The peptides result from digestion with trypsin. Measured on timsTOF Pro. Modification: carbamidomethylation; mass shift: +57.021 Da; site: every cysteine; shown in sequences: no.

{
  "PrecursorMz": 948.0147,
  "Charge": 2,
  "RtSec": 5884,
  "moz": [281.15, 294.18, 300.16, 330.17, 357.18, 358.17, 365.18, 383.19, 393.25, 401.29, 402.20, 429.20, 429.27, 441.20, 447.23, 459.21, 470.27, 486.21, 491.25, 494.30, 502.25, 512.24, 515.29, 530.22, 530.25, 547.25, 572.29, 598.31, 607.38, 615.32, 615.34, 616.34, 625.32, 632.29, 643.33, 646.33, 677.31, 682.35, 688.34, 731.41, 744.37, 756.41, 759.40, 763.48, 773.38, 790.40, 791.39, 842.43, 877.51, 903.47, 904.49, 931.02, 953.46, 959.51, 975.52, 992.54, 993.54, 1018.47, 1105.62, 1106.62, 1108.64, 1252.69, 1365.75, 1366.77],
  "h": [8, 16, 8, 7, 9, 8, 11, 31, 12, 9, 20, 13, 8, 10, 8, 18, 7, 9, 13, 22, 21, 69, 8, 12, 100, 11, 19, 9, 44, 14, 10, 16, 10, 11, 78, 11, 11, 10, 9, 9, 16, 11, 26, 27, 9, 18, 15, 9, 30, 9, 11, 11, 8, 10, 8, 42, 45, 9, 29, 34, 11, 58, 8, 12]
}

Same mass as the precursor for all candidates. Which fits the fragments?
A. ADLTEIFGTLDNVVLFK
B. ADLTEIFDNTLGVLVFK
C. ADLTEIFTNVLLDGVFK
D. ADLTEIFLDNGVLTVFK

ADLTEIFLDNGVLTVFK, labeled D.

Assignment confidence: 99%
Fragment matches:
y2: 294.18
b3: 300.16
b4-H2O: 383.19
y3: 393.25
int. DLTE: 459.21
int. TEIF: 491.25
y4: 494.30
a5: 502.25
b5-H2O: 512.24
b5: 530.25
y5: 607.38
b6-H2O: 625.32
b6: 643.33
y7: 763.48
b7: 790.40
y8: 877.51
b8: 903.47
y9-NH3: 975.52
y9: 992.54
y9 isotope: 993.54
y10: 1105.62
y10 isotope: 1106.62
y11: 1252.69